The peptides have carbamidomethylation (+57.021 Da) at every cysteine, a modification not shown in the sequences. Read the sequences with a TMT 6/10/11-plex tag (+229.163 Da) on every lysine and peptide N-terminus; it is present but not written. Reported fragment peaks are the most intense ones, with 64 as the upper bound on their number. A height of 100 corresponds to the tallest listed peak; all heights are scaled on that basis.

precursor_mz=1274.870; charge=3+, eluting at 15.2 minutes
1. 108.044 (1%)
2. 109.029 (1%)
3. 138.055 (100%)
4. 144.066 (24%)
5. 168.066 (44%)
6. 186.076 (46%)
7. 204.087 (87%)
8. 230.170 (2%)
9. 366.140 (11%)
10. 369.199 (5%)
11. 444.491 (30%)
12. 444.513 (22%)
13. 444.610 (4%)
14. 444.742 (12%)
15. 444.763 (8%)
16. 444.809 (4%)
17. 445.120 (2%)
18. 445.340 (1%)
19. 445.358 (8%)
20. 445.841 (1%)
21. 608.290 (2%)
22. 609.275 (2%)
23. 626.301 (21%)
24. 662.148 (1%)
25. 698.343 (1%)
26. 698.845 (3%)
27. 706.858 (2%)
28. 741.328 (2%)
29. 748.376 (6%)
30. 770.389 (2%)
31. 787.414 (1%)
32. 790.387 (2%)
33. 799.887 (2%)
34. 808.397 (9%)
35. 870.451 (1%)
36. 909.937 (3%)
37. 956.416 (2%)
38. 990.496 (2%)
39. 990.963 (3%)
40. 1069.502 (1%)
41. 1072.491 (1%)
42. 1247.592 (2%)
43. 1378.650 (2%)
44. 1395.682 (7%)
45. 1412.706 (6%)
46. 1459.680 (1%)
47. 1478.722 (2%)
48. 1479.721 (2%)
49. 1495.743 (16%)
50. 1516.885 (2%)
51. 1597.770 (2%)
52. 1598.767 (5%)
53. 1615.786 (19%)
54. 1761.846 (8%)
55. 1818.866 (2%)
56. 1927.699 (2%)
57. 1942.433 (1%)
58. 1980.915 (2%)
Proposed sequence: NLSQDQEHGR, glycosylated (about 2409 Da of glycan, composition uncertain), taking the precursor as the M+1 isotope peak
Match confidence: 0.90
Observed mass: 3821.588 Da
What each peak is: 138.055 -> ox HexNAc fragment, 144.066 -> ox HexNAc fragment, 168.066 -> ox HexNAc-2H2O, 186.076 -> ox HexNAc-H2O, 204.087 -> ox HexNAc, 230.170 -> cleaved tag, 366.140 -> ox HexHexNAc, 369.199 -> y3, 608.290 -> y5-H2O, 609.275 -> y5-NH3, 626.301 -> y5, 706.858 -> Y0++, 741.328 -> y6, 770.389 -> b5-NH3, 787.414 -> b5, 808.397 -> Y1++, 909.937 -> Y2++, 956.416 -> y8, 990.963 -> Y3++, 1069.502 -> y9, 1412.706 -> Y0, 1615.786 -> Y1, 1761.846 -> Y1+Fuc, 1818.866 -> Y2, 1980.915 -> Y3

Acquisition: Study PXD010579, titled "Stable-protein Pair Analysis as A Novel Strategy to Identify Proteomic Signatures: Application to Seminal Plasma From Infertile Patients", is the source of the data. The sample material stems from Homo sapiens. Digest: trypsin. Tandem mass spectra were obtained on LTQ Orbitrap Velos by means of HCD fragmentation.